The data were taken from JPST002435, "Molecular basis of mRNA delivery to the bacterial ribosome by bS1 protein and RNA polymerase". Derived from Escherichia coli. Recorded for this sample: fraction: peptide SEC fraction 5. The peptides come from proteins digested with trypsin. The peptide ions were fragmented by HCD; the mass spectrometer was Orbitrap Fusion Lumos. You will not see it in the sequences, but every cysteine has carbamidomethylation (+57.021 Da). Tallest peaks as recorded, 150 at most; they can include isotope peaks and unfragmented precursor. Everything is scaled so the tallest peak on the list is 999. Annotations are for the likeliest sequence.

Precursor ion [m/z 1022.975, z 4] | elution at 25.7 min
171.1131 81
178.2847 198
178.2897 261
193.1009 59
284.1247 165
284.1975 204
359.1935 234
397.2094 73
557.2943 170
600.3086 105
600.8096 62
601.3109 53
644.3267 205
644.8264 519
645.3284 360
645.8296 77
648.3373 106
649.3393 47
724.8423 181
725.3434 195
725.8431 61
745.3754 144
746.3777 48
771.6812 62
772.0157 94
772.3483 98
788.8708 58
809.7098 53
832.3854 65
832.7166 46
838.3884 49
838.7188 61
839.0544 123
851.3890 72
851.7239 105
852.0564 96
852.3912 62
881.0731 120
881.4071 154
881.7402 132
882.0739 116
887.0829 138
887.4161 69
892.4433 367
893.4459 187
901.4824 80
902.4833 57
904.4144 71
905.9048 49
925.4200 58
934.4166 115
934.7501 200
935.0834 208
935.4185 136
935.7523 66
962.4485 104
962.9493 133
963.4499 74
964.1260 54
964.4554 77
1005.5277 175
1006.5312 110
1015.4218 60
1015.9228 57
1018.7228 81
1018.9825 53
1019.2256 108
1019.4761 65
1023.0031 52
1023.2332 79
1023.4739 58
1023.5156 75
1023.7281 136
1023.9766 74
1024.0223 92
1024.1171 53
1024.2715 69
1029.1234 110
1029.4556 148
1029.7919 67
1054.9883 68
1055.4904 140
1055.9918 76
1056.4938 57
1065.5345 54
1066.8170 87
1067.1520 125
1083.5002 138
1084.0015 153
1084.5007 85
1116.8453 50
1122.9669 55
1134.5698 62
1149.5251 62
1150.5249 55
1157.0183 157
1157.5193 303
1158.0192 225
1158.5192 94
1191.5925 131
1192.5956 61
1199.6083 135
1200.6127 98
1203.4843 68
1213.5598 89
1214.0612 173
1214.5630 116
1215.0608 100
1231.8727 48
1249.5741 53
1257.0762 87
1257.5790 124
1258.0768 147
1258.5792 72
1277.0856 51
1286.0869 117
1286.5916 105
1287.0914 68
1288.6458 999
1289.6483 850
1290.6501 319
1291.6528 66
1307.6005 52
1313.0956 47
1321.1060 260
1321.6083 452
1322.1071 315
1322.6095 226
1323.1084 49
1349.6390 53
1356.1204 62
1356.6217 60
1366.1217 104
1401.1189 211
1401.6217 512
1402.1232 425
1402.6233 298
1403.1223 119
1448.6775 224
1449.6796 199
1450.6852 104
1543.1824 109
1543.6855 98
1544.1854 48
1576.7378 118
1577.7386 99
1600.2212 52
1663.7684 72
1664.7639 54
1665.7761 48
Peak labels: 171.1131 = b2 | 284.1247 = int. PGE | 284.1975 = b3 | 359.1935 = y3 | 397.2094 = int. PGEI | 557.2943 = y5 | 644.3267 = y6 | 644.8264 = y12 2+ | 645.3284 = int. PGEIFT | 724.8423 = y13 2+ | 725.3434 = y13 2+ isotope | 725.8431 = y13 2+ 2nd isotope | 745.3754 = y7 | 746.3777 = y7 isotope | 771.6812 = b23 3+ | 772.0157 = b23 3+ isotope | 772.3483 = b23 3+ 2nd isotope | 788.8708 = y15 2+ | 832.3854 = y16 2+ | 838.3884 = b25 3+ | 838.7188 = b25 3+ isotope | 839.0544 = b25 3+ 2nd isotope | 881.0731 = b27 3+ | 881.4071 = b27 3+ isotope | 881.7402 = b27 3+ 2nd isotope | 882.0739 = b27 3+ 3rd isotope | 892.4433 = y8 | 893.4459 = y8 isotope | 905.9048 = b18 2+ | 934.4166 = b28 3+ | 934.7501 = b28 3+ isotope | 935.0834 = b28 3+ 2nd isotope | 935.4185 = b28 3+ 3rd isotope | 962.4485 = b19 2+ | 962.9493 = b19 2+ isotope | 963.4499 = b19 2+ 2nd isotope | 1005.5277 = y9 | 1006.5312 = y9 isotope | 1018.7228 = precursor-NH3 4+ | 1018.9825 = precursor-NH3 4+ isotope | 1019.2256 = precursor-NH3 4+ 2nd isotope | 1019.4761 = precursor-NH3 4+ 3rd isotope | 1054.9883 = b21 2+ | 1055.4904 = b21 2+ isotope | 1055.9918 = b21 2+ 2nd isotope | 1056.4938 = b21 2+ 3rd isotope | 1065.5345 = b12 | 1083.5002 = b22 2+ | 1084.0015 = b22 2+ isotope | 1084.5007 = b22 2+ 2nd isotope | 1134.5698 = y10 | 1157.0183 = b23 2+ | 1157.5193 = b23 2+ isotope | 1158.0192 = b23 2+ 2nd isotope | 1158.5192 = b23 2+ 3rd isotope | 1191.5925 = y11 | 1192.5956 = y11 isotope | 1213.5598 = b24 2+ | 1214.0612 = b24 2+ isotope | 1214.5630 = b24 2+ 2nd isotope | 1215.0608 = b24 2+ 3rd isotope | 1257.0762 = b25 2+ | 1257.5790 = b25 2+ isotope | 1258.0768 = b25 2+ 2nd isotope | 1258.5792 = b25 2+ 3rd isotope | 1288.6458 = y12 | 1289.6483 = y12 isotope | 1290.6501 = y12 2nd isotope | 1291.6528 = y12 3rd isotope | 1321.1060 = b27 2+ | 1321.6083 = b27 2+ isotope | 1322.1071 = b27 2+ 2nd isotope | 1322.6095 = b27 2+ 3rd isotope | 1401.1189 = b28 2+ | 1401.6217 = b28 2+ isotope | 1402.1232 = b28 2+ 2nd isotope | 1402.6233 = b28 2+ 3rd isotope | 1448.6775 = y13 | 1449.6796 = y13 isotope | 1450.6852 = y13 2nd isotope | 1576.7378 = y15 | 1577.7386 = y15 isotope | 1663.7684 = y16 | 1664.7639 = y16 isotope | 1665.7761 = y16 2nd isotope
Peptide: VALLSGGGSGHEPMHCGYIGQGM(ox)LSGACPGEIFTSPTPDK (very high)
PTMs: oxidation on M23 | Elemental formula: C174H270N48O58S4 | Theoretical neutral mass: 4087.8536 Da | Intensity explained: 73% | Bonds covered: 20 of 39 | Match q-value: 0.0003 | Protein's organism: Escherichia coli | Measured neutral mass: 4087.871 Da